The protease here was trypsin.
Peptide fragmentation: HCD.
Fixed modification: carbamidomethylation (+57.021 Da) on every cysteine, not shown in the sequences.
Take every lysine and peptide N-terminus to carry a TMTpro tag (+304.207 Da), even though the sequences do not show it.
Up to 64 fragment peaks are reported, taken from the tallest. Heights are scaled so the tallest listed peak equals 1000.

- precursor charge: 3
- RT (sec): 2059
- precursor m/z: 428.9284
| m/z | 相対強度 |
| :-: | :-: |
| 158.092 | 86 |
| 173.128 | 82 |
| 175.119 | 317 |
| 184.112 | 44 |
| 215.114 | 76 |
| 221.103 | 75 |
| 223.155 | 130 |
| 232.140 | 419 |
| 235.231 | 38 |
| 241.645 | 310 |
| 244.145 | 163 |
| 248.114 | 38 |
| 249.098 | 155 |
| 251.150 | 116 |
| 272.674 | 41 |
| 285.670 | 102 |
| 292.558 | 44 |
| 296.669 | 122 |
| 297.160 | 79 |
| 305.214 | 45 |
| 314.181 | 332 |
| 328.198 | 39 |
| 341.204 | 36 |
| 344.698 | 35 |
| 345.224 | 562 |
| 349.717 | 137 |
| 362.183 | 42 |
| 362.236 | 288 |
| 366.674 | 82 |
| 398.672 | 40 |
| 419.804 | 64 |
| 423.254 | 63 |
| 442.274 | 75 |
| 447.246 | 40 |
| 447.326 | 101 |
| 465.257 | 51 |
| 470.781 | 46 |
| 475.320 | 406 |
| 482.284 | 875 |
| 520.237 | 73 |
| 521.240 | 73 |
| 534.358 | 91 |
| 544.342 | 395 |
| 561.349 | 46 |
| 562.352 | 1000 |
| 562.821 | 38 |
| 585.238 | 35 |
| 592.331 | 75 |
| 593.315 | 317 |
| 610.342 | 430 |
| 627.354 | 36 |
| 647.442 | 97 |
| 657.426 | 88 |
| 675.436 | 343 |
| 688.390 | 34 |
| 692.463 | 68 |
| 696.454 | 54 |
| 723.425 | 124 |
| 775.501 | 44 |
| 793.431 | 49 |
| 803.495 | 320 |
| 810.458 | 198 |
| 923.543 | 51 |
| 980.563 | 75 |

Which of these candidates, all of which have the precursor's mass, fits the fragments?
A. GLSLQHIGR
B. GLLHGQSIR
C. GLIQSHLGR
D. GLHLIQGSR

A; GLSLQHIGR. Matched b and y ions by option: 15 for A, 5 for B, 11 for C and 5 for D.

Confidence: near certain
Interpreted peaks:
175.119 → y(1)
232.140 → y(2)
345.224 → y(3)
482.284 → y(4)
241.645 → y(4) 2+
610.342 → y(5)
723.425 → y(6)
810.458 → y(7)
923.543 → y(8)
362.236 → b(1)
475.320 → b(2)
562.352 → b(3)
675.436 → b(4)
803.495 → b(5)
470.781 → b(6) 2+
158.092 → y(1)-NH3
215.114 → y(2)-NH3
328.198 → y(3)-NH3
465.257 → y(4)-NH3
593.315 → y(5)-NH3
297.160 → y(5)-NH3 2+
793.431 → y(7)-NH3
544.342 → b(3)-H2O
657.426 → b(4)-H2O
447.326 → a(2)
534.358 → a(3)
647.442 → a(4)
775.501 → a(5)
423.254 → precursor-NH3 3+
223.155 → int(HI-CO)
251.150 → int(HI)
305.214 → whole tag